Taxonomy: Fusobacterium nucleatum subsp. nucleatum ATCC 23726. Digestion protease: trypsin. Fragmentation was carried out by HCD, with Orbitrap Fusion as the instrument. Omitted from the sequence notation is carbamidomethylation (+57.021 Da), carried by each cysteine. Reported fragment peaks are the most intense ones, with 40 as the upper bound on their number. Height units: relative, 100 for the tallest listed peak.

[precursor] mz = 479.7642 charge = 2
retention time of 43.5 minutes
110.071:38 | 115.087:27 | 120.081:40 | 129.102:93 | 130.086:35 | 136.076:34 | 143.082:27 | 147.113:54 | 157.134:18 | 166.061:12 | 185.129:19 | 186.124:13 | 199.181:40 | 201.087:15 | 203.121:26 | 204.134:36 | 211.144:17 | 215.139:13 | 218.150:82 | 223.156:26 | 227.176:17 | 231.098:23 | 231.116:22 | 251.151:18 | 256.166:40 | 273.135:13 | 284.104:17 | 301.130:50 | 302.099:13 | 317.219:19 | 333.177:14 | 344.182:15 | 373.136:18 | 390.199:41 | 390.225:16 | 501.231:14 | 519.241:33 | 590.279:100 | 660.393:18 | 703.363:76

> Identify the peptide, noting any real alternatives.
1. AAILAEGDAK [very strong, 99%]

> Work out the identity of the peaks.
m/z 147.113: y1
m/z 218.150: y2
m/z 333.177: y3
m/z 390.199: y4
m/z 519.241: y5
m/z 590.279: y6
m/z 703.363: y7
m/z 143.082: b2
m/z 256.166: b3
m/z 129.102: y1-H2O
m/z 130.086: y1-NH3
m/z 501.231: y5-H2O
m/z 115.087: a2
m/z 157.134: int. AI-CO
m/z 185.129: int. AI
m/z 199.181: int. IL-CO
m/z 201.087: int. AE
m/z 227.176: int. IL
m/z 302.099: int. EGD
m/z 373.136: int. AEGD

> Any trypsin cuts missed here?
No.